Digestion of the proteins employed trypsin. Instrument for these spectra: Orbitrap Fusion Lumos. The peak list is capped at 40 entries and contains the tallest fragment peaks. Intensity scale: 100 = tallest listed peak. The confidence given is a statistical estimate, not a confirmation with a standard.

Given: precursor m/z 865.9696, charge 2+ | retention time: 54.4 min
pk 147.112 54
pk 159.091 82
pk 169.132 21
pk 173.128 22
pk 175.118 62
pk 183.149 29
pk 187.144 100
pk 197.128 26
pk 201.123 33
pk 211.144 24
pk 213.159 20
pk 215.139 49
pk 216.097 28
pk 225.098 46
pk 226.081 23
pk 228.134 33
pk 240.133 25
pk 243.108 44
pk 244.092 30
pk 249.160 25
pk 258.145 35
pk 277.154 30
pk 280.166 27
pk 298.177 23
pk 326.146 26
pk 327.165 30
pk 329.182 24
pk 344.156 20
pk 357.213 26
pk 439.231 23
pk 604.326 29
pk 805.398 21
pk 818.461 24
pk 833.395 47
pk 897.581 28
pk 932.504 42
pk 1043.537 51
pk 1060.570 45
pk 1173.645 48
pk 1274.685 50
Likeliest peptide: TINQTIQNTLNTLEK (confidence 99%)
Elemental formula: C73H127N21O27
Calculated monoisotopic mass: 1729.9210 Da
Precursor mass error: +2.1 ppm
Intensity explained: 53%
Backbone bonds with an ion: 9 of 14
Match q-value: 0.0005
Marked peaks: y1 (147.11); a2 (187.14); b2-H2O (197.13); b2 (215.14); internal-NT (216.10); internal-IN (228.13); internal-NQ (243.11); y2-H2O (258.15); internal-NQT-H2O (326.15); b3 (329.18); internal-NQT (344.16); b4-H2O (439.23); y5 (604.33); y7 (818.46); y8 (932.50); y9-NH3 (1043.54); y9 (1060.57); y10 (1173.65); y11 (1274.69)